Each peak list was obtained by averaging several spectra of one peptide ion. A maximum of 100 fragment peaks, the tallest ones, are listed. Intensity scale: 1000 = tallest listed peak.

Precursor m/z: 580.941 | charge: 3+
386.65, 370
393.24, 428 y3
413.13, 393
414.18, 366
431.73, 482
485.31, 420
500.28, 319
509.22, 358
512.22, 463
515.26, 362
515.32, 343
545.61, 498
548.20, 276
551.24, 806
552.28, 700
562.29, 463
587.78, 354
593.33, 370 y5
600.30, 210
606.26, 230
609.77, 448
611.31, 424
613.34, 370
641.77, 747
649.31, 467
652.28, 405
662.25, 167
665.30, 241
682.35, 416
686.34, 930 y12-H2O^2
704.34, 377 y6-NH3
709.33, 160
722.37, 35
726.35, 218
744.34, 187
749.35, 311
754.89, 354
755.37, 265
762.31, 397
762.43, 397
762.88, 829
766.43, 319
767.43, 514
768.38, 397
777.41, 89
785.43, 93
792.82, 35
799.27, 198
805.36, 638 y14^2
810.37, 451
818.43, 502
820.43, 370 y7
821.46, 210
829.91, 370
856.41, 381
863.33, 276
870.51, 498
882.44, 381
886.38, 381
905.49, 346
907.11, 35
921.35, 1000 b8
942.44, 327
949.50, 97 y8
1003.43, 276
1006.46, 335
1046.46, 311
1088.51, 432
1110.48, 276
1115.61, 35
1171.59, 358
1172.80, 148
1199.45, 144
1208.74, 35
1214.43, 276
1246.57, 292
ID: MYGHATMEVQEAFVK
Reliability: 0.90
PTMs: none; Theoretical neutral mass: 1739.8011 Da; Bonds covered: 5 of 14; Residues whose order the peaks leave open: Y2-M7, V9-Q10, E11-A12, F13-K15

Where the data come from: This sample is of Zea mays origin. Precursor fragmentation: CID.